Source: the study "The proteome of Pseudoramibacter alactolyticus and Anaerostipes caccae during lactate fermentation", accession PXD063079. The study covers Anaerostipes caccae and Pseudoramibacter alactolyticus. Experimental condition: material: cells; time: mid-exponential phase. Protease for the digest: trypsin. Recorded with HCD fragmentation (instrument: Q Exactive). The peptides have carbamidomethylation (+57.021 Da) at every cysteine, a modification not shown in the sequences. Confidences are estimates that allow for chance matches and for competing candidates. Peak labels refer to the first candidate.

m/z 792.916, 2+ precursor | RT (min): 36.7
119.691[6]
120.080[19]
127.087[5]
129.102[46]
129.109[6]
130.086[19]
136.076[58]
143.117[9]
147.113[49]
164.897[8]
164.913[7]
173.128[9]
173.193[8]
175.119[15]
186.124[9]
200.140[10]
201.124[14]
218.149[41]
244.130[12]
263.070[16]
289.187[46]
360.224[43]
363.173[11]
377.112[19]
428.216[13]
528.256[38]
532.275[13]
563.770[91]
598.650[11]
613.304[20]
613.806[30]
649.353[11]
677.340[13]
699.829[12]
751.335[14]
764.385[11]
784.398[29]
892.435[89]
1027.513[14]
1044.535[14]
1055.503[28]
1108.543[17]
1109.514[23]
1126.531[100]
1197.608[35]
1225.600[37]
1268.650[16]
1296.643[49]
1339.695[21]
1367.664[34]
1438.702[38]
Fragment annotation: 147.113 -> y_1 +K, 218.149 -> y_2 +A, 289.187 -> y_3 +A, 360.224 -> y_4 +A, 649.353 -> y_12++, 677.340 -> b_5, 764.385 -> b_6 +S, 892.435 -> b_7 +Q, 1055.503 -> b_8 +Y, 528.256 -> b_8++, 1126.531 -> b_9 +A, 563.770 -> b_9++, 1225.600 -> b_10 +V, 613.304 -> b_10++, 1296.643 -> b_11 +A, 1367.664 -> b_12 +A, 1438.702 -> b_13 +A, 129.102 -> y_1-H2O, 130.086 -> y_1-NH3, 200.140 -> y_2-H2O, 201.124 -> y_2-NH3, 1109.514 -> b_9-NH3, 1197.608 -> a_10, 1268.650 -> a_11, 784.398 -> p-NH3++, 120.080 -> Imm-F, 136.076 -> Imm-Y, 613.806 -> b_10++ iso1
Proposed sequence: RMELFSQYAVAAAK 99%
Chemical formula: C71H113N19O20S; Calculated mass: 1583.8130 Da; Bond coverage: 10 of 13; Organism: Anaerostipes caccae; Order not shown by the fragments: R1-M2, E3-F5